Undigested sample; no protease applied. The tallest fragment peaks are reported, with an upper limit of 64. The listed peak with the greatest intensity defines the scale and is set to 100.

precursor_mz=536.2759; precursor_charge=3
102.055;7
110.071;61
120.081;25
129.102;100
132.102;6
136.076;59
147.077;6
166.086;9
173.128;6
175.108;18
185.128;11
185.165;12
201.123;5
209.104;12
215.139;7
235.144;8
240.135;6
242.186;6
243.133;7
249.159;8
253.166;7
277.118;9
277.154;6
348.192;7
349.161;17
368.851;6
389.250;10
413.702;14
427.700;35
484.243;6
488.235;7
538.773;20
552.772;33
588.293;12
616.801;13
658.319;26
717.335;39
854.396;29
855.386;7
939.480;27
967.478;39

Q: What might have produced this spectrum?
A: LRMSGGDHIHAGTVVG
Posterior probability: 0.99

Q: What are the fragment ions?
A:
110.071 → immonium H
175.108 → y2
201.123 → b3++
209.104 → int. HA
253.166 → b2-NH3
427.700 → b8++
484.243 → b9++
552.772 → b10++
588.293 → b11++
616.801 → b12++
658.319 → b13-H2O++
717.335 → b7
854.396 → b8
939.480 → a9
967.478 → b9